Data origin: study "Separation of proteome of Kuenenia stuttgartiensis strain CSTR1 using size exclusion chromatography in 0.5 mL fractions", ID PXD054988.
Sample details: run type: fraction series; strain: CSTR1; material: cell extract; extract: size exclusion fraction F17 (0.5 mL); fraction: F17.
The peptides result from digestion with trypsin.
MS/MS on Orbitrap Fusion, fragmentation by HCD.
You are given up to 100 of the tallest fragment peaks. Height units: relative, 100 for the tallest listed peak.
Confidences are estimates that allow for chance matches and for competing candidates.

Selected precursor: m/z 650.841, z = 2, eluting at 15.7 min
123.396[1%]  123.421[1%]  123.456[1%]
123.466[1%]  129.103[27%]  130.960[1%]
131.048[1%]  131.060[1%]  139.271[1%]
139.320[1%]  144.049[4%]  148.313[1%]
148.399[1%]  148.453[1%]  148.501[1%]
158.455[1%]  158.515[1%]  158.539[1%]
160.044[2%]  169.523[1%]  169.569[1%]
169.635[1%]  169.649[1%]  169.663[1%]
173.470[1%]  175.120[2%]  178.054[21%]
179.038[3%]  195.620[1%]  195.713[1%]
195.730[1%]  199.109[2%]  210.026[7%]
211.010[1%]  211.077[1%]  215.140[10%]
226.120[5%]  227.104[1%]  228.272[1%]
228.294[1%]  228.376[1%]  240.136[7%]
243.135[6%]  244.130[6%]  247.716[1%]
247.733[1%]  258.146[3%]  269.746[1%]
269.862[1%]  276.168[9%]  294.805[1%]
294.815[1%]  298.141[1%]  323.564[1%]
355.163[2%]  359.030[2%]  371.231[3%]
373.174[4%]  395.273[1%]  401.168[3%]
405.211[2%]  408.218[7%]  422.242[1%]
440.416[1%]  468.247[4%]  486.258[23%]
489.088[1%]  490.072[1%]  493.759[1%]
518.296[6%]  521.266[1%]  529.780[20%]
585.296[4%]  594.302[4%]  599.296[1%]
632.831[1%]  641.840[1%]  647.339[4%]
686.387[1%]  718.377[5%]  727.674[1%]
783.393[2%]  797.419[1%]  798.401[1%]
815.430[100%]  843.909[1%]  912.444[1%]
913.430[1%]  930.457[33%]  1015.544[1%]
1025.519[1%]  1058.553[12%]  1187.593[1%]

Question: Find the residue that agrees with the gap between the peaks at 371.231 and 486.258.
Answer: The difference is 115.027, which corresponds to aspartate (D), residue mass 115.027.

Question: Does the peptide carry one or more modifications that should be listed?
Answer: None.

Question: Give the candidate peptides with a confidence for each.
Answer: LEKDPAELETR
Assignment confidence: 0.99

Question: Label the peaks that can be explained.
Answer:
y7	815.430
y8	930.457
b4	486.258
y9++	529.780
y9	1058.553
a2	215.140
y2	276.168
y7++	408.218
int(EK-H2O)	240.136
int(KD)	244.130
y4	518.296
b2	243.135
y6	718.377
b4-H2O	468.247
y10++	594.302
int(EKD)	373.174
y10-H2O++	585.296
y5	647.339
int(EK)	258.146
b3	371.231
int(EKD-H2O)	355.163
y3	405.211
y1	175.120
b7	783.393
y10	1187.593
y9-NH3++	521.266
int(PAE)	298.141
y8-H2O	912.444
b9	1025.519
y7-NH3	798.401
p-H2O++	641.840
y8-NH3	913.430
y7-H2O	797.419

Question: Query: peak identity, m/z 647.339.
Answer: Identity of m/z 647.339: y5 - the last 5 residues (ELETR), charge 1+.

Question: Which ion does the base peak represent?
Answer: m/z 815.430, ion y7, the last 7 residues (PAELETR), charge 1+.

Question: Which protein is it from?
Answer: Transcription termination factor Rho (rho, Q1PUV0, Kuenenia stuttgartiensis), residues 182 to 192.

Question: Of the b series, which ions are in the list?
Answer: b2, b3, b4, b7 and b9.